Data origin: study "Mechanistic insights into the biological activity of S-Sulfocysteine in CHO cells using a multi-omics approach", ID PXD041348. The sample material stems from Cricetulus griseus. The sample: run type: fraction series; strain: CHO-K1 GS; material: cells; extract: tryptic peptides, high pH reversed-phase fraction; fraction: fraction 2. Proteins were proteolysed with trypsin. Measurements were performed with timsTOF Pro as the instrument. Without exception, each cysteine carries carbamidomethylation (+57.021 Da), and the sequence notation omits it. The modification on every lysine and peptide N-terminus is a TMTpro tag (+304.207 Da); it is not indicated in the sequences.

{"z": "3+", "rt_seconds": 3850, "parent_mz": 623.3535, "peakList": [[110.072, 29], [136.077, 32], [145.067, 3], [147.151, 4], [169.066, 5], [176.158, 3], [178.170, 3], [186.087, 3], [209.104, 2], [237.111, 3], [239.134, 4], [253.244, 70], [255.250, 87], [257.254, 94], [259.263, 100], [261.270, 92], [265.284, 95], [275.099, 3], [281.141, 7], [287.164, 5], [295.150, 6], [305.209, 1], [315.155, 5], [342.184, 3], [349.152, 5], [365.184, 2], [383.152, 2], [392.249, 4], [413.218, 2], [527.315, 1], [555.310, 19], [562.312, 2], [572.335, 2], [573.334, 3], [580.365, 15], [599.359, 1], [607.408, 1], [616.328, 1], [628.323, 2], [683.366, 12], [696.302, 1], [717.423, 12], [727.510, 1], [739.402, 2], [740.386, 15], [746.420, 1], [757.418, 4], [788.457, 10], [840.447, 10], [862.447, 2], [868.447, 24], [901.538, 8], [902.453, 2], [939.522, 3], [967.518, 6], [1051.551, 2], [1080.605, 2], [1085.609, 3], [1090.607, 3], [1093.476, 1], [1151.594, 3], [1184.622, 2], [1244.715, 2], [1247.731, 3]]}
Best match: SYQGQVIAHEK (99%)
Modifications: only the fixed ones
Formula: C71[13C]14H136N18[15N]4O24
Theoretical neutral mass: 1867.0449 Da
Precursor mass error: -3.3 ppm
Neutral mass: 1867.039 Da
Residues the ladder does not order: E10-K11
Fragment annotation: {"580.37": "y(2)", "717.42": "y(3)", "788.46": "y(4)", "901.54": "y(5)", "392.25": "b(1)", "555.31": "b(2)", "683.37": "b(3)", "740.39": "b(4)", "868.45": "b(5)", "967.52": "b(6)", "1080.61": "b(7)", "527.32": "a(2)", "939.52": "a(6)", "349.15": "internal-YQG", "110.07": "imm H", "136.08": "imm Y"}